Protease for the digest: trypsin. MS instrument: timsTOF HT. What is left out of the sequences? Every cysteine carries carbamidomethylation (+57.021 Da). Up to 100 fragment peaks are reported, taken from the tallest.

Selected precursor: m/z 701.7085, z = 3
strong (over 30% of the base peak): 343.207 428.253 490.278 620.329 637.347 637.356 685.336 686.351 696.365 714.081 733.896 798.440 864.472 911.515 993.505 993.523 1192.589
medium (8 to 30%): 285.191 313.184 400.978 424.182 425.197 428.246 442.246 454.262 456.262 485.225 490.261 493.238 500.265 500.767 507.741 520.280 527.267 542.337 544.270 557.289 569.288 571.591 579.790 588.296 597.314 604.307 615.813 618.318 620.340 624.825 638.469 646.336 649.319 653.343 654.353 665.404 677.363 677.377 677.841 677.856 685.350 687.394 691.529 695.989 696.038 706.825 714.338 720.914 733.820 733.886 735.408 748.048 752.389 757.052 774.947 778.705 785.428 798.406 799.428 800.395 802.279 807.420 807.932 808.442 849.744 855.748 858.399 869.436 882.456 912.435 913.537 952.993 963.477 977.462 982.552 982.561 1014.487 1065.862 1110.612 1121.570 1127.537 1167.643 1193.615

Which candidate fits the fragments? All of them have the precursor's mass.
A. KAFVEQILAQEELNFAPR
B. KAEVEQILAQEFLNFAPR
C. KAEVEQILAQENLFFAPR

Option C: KAEVEQILAQENLFFAPR.

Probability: 99%
Annotated peaks:
  313.184 int. LAQ
  343.207 y3
  428.253 b4
  456.262 b8^2+
  490.278 y4
  557.289 b5
  588.296 y10-NH3^2+
  620.329 b11^2+
  637.347 y5
  653.343 y11^2+
  677.363 b12^2+
  685.350 b6
  696.038 precursor-NH3^3+
  733.896 b13^2+
  798.440 b7
  807.420 b14^2+
  864.472 y7
  911.515 b8
  982.561 b9
  993.523 y8
  1110.612 b10
  1121.570 y9
  1192.589 y10